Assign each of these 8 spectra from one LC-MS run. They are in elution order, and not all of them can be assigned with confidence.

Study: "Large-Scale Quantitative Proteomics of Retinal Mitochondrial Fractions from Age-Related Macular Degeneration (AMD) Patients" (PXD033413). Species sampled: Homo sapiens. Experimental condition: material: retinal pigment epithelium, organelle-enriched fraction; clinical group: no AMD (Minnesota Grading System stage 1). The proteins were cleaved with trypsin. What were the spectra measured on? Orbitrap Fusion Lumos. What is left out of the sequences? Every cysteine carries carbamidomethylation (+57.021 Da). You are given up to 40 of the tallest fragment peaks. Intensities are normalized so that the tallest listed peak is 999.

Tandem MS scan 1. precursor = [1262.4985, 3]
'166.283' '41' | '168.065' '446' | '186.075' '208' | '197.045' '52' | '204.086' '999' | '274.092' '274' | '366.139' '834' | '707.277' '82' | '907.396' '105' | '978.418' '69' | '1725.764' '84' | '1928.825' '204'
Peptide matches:
1. LTSCATNASICGDEAR plus an N-glycan near 2060 Da; its composition is open (confidence 90%)
Measured neutral mass: 3784.474 Da
Peak annotations: 168.07 -> oxonium HexNAc-2H2O, 186.08 -> oxonium HexNAc-H2O, 204.09 -> oxonium HexNAc, 274.09 -> oxonium NeuAc-H2O, 366.14 -> oxonium HexHexNAc, 707.28 -> y6, 907.40 -> y8, 978.42 -> y9, 1725.76 -> Y0, 1928.83 -> Y1

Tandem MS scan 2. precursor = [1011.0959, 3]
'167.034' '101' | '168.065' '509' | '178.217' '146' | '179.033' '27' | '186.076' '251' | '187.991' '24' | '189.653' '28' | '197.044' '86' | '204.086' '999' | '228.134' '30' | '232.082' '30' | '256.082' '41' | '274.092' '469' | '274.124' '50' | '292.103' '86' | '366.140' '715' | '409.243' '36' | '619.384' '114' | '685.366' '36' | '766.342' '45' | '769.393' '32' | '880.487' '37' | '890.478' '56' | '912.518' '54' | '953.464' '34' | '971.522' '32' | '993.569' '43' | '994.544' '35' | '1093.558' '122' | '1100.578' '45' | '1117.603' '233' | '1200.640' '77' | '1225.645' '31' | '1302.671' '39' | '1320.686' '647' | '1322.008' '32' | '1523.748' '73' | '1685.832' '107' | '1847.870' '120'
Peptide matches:
1. VQPFN[Glycan:HexNAc4Hex5NeuAc1]VTQGK (confidence 90%)
Chemical formula: C123H199N19O68 | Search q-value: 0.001 | Taxon: Homo sapiens | Measured neutral mass: 3030.266 Da | Order taken from the database: V1-Q2, P3-V6, T7-K10
Peak annotations: 168.07 -> oxonium HexNAc-2H2O, 186.08 -> oxonium HexNAc-H2O, 204.09 -> oxonium HexNAc, 228.13 -> b2, 274.09 -> oxonium NeuAc-H2O, 292.10 -> oxonium NeuAc, 366.14 -> oxonium HexHexNAc, 685.37 -> b6, 769.39 -> b7-17, 890.48 -> y8, 1117.60 -> Y0, 1320.69 -> Y1, 1523.75 -> Y2, 1685.83 -> Y3, 1847.87 -> Y4

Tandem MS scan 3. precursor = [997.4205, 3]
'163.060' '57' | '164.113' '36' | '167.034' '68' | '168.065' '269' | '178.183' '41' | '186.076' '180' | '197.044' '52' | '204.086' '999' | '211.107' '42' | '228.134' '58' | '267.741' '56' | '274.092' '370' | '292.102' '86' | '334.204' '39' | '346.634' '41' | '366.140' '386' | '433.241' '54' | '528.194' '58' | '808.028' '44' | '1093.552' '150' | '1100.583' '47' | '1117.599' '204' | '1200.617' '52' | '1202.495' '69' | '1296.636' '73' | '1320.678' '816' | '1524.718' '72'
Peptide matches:
1. VQPFN[Glycan:HexNAc3Hex6NeuAc1]VTQGK (confidence 90%)
Chemical formula: C121H196N18O68 | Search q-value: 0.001 | Taxon: Homo sapiens | Measured neutral mass: 2989.240 Da | Order taken from the database: V1-Q2, P3-V6, T7-K10
Peak annotations: 168.07 -> oxonium HexNAc-2H2O, 186.08 -> oxonium HexNAc-H2O, 204.09 -> oxonium HexNAc, 211.11 -> b2-17, 228.13 -> b2, 274.09 -> oxonium NeuAc-H2O, 292.10 -> oxonium NeuAc, 366.14 -> oxonium HexHexNAc, 433.24 -> y4, 528.19 -> oxonium Hex2HexNAc, 1117.60 -> Y0, 1320.68 -> Y1

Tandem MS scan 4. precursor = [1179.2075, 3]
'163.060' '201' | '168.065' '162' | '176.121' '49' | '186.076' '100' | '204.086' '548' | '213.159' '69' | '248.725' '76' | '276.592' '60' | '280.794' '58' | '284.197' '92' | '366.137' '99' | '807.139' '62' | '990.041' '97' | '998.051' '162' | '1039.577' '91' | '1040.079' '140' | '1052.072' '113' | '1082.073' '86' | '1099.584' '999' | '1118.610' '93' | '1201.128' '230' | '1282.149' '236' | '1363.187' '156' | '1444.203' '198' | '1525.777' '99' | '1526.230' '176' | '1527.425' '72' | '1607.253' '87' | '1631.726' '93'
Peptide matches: not identified
Measured neutral mass: 3534.601 Da

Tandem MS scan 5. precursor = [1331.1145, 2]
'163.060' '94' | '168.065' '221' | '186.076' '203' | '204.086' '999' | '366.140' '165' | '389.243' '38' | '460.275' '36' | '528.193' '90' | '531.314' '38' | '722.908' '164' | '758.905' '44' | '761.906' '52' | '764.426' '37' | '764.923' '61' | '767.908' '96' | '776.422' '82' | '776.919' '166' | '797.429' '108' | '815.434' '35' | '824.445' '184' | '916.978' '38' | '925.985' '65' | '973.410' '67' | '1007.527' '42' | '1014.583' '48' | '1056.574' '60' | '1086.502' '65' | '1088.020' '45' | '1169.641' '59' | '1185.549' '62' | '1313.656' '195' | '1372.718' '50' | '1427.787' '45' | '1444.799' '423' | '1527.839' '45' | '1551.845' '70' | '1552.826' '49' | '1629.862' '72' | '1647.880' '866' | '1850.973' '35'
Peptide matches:
1. N[Glycan:HexNAc2Hex5]STKQEILAALEK (confidence 90%)
Chemical formula: C108H185N19O57 | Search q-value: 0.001 | Taxon: Homo sapiens | Measured neutral mass: 2660.214 Da | Order taken from the database: N1-K4, Q5-L8, E12-K13
Peak annotations: 168.07 -> oxonium HexNAc-2H2O, 186.08 -> oxonium HexNAc-H2O, 204.09 -> oxonium HexNAc, 366.14 -> oxonium HexHexNAc, 389.24 -> y3, 460.28 -> y4, 528.19 -> oxonium Hex2HexNAc, 531.31 -> y5, 722.91 -> Y0(2+), 824.45 -> Y1(2+), 925.99 -> Y2(2+), 1014.58 -> y9, 1056.57 -> b10, 1088.02 -> Y4(2+), 1169.64 -> b11, 1444.80 -> Y0, 1647.88 -> Y1, 1850.97 -> Y2

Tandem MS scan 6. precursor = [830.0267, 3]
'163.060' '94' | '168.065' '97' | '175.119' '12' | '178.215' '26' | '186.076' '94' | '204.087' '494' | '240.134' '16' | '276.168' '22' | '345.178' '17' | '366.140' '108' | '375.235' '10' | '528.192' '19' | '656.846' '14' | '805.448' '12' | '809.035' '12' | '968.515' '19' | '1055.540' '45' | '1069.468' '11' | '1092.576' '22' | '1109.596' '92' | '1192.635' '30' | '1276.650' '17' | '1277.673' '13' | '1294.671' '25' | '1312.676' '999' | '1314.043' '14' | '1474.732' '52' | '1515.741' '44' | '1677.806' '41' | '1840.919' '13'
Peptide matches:
1. GSLSYLN[Glycan:HexNAc2Hex6]VTR (confidence 90%)
Chemical formula: C100H166N16O56 | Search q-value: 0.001 | Taxon: Homo sapiens | Measured neutral mass: 2487.058 Da | Order taken from the database: G1-S4, Y5-N7
Peak annotations: 168.07 -> oxonium HexNAc-2H2O, 175.12 -> y1, 186.08 -> oxonium HexNAc-H2O, 204.09 -> oxonium HexNAc, 240.13 -> b3-18, 276.17 -> y2, 345.18 -> b4, 366.14 -> oxonium HexHexNAc, 375.24 -> y3, 528.19 -> oxonium Hex2HexNAc, 656.85 -> Y1(2+), 1109.60 -> Y0, 1312.68 -> Y1, 1515.74 -> Y2, 1677.81 -> Y3

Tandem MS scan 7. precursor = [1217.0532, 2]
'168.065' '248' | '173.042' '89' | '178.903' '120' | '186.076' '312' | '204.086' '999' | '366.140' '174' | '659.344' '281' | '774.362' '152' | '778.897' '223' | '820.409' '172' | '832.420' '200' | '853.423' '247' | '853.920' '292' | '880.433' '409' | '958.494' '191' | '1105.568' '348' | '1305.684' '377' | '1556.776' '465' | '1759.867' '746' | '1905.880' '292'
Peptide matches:
1. NHSIFLADINQER carrying about 876 Da of N-glycan of unsettled composition (confidence 90%)
Measured neutral mass: 2432.092 Da
Peak annotations: 168.07 -> oxonium HexNAc-2H2O, 186.08 -> oxonium HexNAc-H2O, 204.09 -> oxonium HexNAc, 366.14 -> oxonium HexHexNAc, 659.34 -> y5, 774.36 -> y6, 778.90 -> Y0(2+), 880.43 -> b8-18, 958.49 -> y8, 1105.57 -> y9, 1305.68 -> y11, 1556.78 -> Y0, 1759.87 -> Y1

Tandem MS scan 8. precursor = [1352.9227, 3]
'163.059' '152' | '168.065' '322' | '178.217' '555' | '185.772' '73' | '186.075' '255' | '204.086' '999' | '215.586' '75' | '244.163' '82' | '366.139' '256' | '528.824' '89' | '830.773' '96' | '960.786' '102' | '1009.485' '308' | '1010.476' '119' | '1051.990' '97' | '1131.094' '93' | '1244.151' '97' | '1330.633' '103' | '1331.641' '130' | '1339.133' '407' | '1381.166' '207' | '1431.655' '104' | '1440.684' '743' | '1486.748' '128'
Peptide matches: no peptide assigned
Measured neutral mass: 4055.746 Da